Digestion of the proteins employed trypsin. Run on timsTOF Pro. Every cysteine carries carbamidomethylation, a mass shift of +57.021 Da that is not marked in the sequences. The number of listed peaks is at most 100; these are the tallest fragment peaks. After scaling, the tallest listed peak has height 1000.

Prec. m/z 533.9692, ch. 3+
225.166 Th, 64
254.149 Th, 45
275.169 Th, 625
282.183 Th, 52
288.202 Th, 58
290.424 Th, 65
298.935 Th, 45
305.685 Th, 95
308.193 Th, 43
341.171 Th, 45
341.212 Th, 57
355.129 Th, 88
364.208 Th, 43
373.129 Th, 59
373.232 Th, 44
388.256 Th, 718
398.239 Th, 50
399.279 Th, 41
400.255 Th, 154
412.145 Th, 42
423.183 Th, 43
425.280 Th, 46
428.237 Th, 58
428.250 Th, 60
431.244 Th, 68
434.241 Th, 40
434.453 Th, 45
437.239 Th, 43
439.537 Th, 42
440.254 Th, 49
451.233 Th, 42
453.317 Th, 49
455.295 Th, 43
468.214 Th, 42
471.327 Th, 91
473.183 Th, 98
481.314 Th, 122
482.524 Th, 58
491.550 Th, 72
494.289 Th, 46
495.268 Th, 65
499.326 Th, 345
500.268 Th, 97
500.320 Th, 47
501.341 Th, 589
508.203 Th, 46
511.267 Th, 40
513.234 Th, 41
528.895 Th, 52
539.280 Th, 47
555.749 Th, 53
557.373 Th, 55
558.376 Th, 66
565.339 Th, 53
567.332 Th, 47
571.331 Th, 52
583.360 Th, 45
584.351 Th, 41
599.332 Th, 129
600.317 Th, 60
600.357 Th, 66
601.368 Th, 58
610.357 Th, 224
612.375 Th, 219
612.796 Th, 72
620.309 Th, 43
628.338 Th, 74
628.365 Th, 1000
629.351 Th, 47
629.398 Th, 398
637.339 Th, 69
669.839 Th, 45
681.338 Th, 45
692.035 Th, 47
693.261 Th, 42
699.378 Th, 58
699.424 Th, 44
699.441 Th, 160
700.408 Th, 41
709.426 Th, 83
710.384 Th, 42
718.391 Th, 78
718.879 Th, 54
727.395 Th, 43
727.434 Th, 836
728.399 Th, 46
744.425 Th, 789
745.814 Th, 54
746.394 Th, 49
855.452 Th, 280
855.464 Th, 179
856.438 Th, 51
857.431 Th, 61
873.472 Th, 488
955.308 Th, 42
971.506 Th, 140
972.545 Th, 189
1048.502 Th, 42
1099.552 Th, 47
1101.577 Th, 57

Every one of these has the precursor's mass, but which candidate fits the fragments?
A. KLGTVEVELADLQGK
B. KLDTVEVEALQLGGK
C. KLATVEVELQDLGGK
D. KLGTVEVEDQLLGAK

D, namely KLGTVEVEDQLLGAK.

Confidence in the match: 99%
Matched peaks:
b(6)	628.365
b(7)	727.434
y(7)	744.425
y(4)	388.256
y(3)	275.169
y(5)	501.341
y(8)	873.472
y(6)	629.398
b(5)	499.326
y(8)-H2O	855.452
b(6)-H2O	610.357
y(6)-NH3	612.375
y(9)	972.545
a(7)	699.441
b(4)	400.255
b(9)	971.506
b(5)-H2O	481.314
b(6)-H2O(2+)	305.685
a(5)	471.327
b(7)-H2O	709.426
b(14)-H2O(2+)	718.391
y(8)-H2O(2+)	428.237
y(10)	1101.577
b(14)-NH3(2+)	718.879
b(3)-NH3	282.183
y(8)-NH3	856.438
b(10)	1099.552
y(7)-NH3(2+)	364.208
y(8)(2+)	437.239
b(14)(2+)	727.395